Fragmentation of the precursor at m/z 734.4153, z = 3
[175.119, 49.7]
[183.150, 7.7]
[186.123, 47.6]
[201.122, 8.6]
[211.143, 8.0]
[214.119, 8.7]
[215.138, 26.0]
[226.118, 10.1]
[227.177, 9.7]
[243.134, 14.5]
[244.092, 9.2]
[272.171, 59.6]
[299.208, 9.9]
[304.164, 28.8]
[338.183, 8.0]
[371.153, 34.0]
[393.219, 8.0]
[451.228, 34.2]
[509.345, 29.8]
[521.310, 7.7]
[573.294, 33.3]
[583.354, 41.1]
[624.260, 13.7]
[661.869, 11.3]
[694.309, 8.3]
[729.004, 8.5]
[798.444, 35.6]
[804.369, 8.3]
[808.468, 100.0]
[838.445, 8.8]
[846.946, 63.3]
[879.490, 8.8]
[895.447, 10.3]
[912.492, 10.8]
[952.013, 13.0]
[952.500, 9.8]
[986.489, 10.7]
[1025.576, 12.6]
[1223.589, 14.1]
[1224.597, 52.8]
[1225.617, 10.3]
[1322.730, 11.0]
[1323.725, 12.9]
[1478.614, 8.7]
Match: LGKPIPSADPTVLNPKPSAGNK - 90%
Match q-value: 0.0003
Order not shown by the fragments: L1-K3, P4-I5, P6-D9, P10-V12, P15-K16, P17-K22
Fragment assignments:
  573.294 y6
  798.444 y8
  912.492 y9
  1025.576 y10
  1322.730 y13
  661.869 y13 2+
  846.946 y17 2+
  952.013 y19 2+
  299.208 b3
  509.345 b5
  879.490 b9
  895.447 y9-NH3
  838.445 y17-NH3 2+
  371.153 int. PSAD
  1323.725 y13 isotope

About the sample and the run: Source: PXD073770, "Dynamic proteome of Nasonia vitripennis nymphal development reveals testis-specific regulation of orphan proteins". The material is from Nasonia vitripennis. Proteins were proteolysed with trypsin. Measurements were performed with Q Exactive HF as the instrument.